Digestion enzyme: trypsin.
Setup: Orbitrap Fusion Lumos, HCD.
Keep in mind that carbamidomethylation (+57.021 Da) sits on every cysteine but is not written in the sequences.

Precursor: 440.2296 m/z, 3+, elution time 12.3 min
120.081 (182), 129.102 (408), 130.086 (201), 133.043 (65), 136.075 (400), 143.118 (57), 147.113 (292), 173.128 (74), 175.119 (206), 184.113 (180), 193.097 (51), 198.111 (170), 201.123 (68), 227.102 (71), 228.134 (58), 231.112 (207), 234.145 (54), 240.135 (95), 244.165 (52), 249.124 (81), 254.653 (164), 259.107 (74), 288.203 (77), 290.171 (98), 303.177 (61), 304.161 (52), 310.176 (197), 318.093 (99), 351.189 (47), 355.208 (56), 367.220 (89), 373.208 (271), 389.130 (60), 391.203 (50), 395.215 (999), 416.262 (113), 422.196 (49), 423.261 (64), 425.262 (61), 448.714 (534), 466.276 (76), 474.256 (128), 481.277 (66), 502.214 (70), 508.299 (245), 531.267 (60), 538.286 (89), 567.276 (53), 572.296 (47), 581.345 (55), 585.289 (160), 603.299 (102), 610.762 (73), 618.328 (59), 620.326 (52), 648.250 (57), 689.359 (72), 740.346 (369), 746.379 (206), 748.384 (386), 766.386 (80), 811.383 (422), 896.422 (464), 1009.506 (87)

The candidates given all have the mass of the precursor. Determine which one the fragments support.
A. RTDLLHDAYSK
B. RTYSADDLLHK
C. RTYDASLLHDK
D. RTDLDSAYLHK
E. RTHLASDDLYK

Answer: E

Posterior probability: 99%
Labelled peaks:
- 147.113: y1
- 310.176: y2
- 423.261: y3
- 538.286: y4
- 740.346: y6
- 811.383: y7
- 531.267: y9^2+
- 395.215: b3
- 198.111: b3^2+
- 508.299: b4
- 254.653: b4^2+
- 290.171: b5^2+
- 391.203: b7^2+
- 896.422: b8
- 448.714: b8^2+
- 1009.506: b9
- 129.102: y1-H2O
- 130.086: y1-NH3
- 367.220: a3
- 318.093: int SDD
- 389.130: int ASDD
- 136.075: immonium Y